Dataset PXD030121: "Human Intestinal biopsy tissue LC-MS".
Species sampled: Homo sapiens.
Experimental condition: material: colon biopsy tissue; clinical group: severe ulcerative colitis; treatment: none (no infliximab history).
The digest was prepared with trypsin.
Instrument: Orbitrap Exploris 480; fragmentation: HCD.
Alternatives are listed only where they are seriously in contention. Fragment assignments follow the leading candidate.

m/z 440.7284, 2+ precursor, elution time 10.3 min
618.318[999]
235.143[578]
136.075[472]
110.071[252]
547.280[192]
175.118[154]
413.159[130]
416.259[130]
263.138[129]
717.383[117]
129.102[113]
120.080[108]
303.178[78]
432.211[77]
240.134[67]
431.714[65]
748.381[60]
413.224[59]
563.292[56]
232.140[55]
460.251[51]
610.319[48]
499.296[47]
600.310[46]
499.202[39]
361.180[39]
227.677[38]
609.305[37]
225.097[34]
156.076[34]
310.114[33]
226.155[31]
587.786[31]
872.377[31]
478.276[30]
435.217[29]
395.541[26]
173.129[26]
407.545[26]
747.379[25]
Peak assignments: 136.075 is immonium Y | 175.118 is y1 | 235.143 is a2 | 263.138 is b2 | 303.178 is y2 | 416.259 is y3 | 432.211 is precursor-NH3++ | 600.310 is y5-H2O | 618.318 is y5 | 717.383 is y6
Peptide call: YVDSIQR 95%
Elemental formula: C38H61N11O13
Theoretical neutral mass: 879.4450 Da
Precursor mass error: -3.2 ppm
Intensity explained: 61%
Bonds covered: 5 of 6
Protein's organism: Homo sapiens
Observed mass: 879.442 Da